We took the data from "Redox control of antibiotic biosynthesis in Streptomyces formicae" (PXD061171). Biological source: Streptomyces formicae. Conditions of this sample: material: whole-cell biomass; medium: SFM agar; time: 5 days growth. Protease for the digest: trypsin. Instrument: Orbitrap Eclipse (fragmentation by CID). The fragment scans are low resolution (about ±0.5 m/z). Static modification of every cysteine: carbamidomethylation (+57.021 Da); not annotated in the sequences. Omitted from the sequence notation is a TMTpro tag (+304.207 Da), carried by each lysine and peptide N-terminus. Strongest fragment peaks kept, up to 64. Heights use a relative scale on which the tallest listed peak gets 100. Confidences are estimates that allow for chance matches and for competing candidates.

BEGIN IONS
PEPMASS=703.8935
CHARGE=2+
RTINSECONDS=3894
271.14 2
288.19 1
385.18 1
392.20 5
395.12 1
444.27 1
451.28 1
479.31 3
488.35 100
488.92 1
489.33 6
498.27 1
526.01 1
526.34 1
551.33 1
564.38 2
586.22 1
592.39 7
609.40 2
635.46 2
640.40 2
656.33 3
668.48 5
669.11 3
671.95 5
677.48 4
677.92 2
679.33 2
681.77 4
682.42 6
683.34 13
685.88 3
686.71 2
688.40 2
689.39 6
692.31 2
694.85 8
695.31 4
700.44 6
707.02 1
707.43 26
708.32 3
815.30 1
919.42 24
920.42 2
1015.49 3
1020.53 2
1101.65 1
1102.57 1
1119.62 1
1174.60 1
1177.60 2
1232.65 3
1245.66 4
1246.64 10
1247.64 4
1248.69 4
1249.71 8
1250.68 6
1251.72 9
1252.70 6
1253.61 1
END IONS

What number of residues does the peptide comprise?
10 residues.

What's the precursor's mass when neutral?
1405.772 Da, where the mass equals 2 times (m/z − 1.00728).

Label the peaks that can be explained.
y2+ = 288.19 | y4+ = 488.35 | y6+ = 700.44 | y9+ = 1015.49 | b1+ = 392.20 | b2+ = 479.31 | b3+ = 592.39 | b4+ = 707.43 | b6+ = 919.42 | b7+ = 1020.53 | b8+ = 1119.62 | b9+ = 1232.65 | y6-H2O+ = 682.42 | y6-NH3+ = 683.34 | b4-H2O+ = 689.39 | b4+ isotope = 708.32 | b6+ isotope = 920.42

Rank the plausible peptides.
SSLDPDTVLR (0.99)

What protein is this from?
Putative BldB protein (KY5_5863c, A0A291QGP6), residues 57 to 66.

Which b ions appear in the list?
b1, b2, b3, b4, b6, b7, b8 and b9.

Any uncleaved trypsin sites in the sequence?
It has none.

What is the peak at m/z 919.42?
The peak at m/z 919.42 belongs to b6+, i.e. the first 6 residues (SSLDPD), charge 1+.